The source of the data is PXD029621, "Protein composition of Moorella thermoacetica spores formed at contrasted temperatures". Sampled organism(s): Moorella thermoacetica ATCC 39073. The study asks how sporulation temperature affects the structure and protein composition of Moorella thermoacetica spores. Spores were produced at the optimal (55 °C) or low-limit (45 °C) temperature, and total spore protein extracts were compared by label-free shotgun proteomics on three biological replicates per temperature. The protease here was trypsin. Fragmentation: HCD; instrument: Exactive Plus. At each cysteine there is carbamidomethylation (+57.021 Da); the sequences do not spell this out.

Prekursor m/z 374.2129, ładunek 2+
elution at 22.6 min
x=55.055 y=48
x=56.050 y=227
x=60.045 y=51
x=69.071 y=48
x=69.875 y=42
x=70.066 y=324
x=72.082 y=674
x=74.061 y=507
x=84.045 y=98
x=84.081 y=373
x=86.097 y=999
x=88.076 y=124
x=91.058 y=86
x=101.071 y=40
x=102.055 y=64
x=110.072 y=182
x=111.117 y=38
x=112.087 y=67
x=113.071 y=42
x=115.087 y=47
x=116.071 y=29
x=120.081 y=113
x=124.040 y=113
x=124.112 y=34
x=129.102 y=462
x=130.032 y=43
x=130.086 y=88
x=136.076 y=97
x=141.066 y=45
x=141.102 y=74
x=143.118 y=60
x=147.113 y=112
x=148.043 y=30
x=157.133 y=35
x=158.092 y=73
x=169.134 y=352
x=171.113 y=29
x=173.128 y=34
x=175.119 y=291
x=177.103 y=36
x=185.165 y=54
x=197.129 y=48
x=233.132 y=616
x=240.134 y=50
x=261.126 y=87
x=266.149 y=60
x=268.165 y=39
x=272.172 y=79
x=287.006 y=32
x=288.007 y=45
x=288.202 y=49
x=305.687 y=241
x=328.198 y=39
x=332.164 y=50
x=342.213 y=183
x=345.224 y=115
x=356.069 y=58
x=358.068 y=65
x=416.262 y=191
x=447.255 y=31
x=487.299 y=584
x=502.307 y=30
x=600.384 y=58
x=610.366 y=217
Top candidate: M(+15.99)IAAGLR (99%)
Elemental formula: C31H58N10O9S; Theoretical neutral mass: 746.4109 Da; Precursor mass error: +0.5 ppm; Share of listed intensity explained: 38%; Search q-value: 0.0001; Precursor neutral mass: 746.411 Da
Explained peaks:
86.10,imm(L/I)
112.09,imm(R-NH3)
158.09,y1-NH3
175.12,y1
197.13,b2-CH4SO
233.13,a2
261.13,b2
268.17,b3-CH4SO
288.20,y2
328.20,y3-NH3
332.16,b3
342.21,parent-CH4SO^2+
345.22,y3
416.26,y4
487.30,y5
600.38,y6